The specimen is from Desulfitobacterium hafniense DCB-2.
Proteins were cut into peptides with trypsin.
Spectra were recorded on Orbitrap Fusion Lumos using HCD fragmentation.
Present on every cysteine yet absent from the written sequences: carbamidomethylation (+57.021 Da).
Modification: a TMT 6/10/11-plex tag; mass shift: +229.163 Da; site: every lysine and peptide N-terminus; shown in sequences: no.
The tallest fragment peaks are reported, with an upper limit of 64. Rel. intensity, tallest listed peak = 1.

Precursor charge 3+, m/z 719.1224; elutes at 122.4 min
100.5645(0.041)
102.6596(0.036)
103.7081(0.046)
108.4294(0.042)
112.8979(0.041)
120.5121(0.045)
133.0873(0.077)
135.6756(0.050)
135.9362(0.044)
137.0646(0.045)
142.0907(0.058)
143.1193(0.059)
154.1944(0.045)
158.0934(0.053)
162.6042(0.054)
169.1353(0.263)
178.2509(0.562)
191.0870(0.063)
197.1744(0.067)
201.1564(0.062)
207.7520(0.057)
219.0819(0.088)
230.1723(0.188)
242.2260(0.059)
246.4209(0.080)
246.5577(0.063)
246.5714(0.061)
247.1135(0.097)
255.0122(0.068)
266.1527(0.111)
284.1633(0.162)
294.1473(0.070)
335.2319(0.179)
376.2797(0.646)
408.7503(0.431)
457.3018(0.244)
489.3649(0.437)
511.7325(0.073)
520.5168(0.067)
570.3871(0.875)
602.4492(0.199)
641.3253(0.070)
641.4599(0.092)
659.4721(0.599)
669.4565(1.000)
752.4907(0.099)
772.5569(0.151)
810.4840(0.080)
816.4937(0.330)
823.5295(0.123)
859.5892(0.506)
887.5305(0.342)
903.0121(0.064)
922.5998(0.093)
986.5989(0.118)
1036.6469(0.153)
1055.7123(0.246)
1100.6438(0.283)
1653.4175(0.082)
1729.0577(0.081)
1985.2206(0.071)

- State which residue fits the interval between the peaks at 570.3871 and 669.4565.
  Between the peaks lies a gap of 99.0694, matching valine (V), for which the residue mass is 99.0684.

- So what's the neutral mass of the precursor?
  The m/z less the proton mass (1.00728), all multiplied by 3, is 2154.345 Da.

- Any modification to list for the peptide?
  Yes. Modification(s): oxidation on M6.

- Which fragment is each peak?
  376.2797 -> y1 +K; 489.3649 -> y2 +L; 602.4492 -> y3 +L; 659.4721 -> y4 +G; 772.5569 -> y5 +L; 859.5892 -> y6 +S; 1055.7123 -> y8 +PV; 457.3018 -> b3 +GGL; 570.3871 -> b4 +L; 669.4565 -> b5 +V; 816.4937 -> b6 +M[+15.9949]; 887.5305 -> b7 +A; 986.5989 -> b8 +V; 1100.6438 -> b9 +N; 641.4599 -> y4-H2O; 752.4907 -> b6-CH4SO; 823.5295 -> b7-CH4SO; 922.5998 -> b8-CH4SO; 1036.6469 -> b9-CH4SO; 191.0870 -> M[+15.9949]A-CO internal; 219.0819 -> M[+15.9949]A internal; 247.1135 -> VM[+15.9949] internal; 266.1527 -> PVS-H2O internal; 284.1633 -> PVS internal; 230.1723 -> intact tag

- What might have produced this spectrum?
  GGLLVM[+15.9949]AVNPVSLGLLK
Chance of being right: 99%
Lower-ranked matches: none close

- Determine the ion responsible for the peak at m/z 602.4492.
  The peak at m/z 602.4492 is assigned to y3, which represents the last 3 residues (LLK), charge 1+.

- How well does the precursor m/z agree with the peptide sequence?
  The m/z calculates to 719.1145, so the error is +11.0 ppm.